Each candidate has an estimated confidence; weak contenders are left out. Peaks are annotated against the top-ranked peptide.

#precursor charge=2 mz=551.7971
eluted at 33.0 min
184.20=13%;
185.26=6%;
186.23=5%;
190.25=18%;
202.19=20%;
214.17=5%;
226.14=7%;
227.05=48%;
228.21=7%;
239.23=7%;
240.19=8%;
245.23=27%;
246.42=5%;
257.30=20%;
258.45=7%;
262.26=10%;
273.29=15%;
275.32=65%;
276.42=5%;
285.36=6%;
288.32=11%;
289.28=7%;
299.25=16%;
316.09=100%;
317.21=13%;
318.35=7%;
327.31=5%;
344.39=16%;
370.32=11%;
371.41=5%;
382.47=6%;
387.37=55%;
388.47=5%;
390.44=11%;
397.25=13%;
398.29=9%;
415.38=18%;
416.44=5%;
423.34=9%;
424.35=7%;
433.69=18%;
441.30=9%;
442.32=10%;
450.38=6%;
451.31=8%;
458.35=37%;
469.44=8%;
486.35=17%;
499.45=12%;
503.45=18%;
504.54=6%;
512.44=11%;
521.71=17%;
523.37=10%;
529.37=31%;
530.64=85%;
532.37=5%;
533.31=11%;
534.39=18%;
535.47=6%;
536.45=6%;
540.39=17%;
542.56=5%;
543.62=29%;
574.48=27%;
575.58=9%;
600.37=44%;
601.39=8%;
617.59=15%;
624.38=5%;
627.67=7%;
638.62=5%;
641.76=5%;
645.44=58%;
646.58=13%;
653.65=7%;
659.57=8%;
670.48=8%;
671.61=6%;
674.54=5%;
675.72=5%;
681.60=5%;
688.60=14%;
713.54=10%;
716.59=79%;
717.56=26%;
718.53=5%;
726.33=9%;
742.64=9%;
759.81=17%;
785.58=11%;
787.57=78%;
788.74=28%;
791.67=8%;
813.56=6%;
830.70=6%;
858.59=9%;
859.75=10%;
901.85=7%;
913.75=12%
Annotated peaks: -
Leading candidate: no reliable match

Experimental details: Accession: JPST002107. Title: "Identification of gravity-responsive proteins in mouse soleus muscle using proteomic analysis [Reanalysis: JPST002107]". Sample source (organism): Mus musculus. Protease for the digest: trypsin. Mass spectrometer LTQ Orbitrap Elite, fragmentation CID. Fragment masses are of low resolution, good to about 0.5 m/z.